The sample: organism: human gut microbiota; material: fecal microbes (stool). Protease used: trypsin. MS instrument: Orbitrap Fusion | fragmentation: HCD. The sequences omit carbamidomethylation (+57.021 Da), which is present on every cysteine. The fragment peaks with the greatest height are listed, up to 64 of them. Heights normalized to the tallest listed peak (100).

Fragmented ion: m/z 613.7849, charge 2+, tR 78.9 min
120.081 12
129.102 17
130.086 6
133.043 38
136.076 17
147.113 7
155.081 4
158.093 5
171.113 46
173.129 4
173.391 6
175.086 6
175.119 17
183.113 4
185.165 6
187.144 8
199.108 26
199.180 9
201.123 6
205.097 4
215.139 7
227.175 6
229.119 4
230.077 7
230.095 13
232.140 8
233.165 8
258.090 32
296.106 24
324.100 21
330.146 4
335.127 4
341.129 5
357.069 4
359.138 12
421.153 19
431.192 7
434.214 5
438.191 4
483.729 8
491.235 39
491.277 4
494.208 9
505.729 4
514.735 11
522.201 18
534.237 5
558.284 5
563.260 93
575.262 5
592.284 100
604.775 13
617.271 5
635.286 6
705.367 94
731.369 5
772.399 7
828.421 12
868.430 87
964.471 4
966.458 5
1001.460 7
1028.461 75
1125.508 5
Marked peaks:
  175.12 y1
  232.14 y2
  434.21 y3
  491.24 y4
  592.28 y5
  705.37 y6
  868.43 y7
  1028.46 y8
  514.74 y8++
  1125.51 y9
  563.26 y9++
  199.11 b2
  359.14 b3
  522.20 b4
  635.29 b5
  158.09 y1-NH3
  575.26 y5-NH3
  505.73 y8-H2O++
  341.13 b3-H2O
  617.27 b5-H2O
  171.11 a2
  494.21 a4
  604.78 precursor-H2O++
  187.14 IT-CO internal
  215.14 IT internal
  230.10 PC-CO internal
  258.09 PC internal
  296.11 CY-CO internal
  324.10 CY internal
  421.15 PCY internal
  534.24 PCYI internal
  133.04 immonium C(cam)
  136.08 immonium Y
Leading candidate: TPCYITGW[+15.9949]GR
Match probability: 90%
Modified residues: oxidation on W8; Chemical formula: C54H79N15O16S; Calculated monoisotopic mass: 1225.5550 Da; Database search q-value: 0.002; Measured neutral mass: 1225.555 Da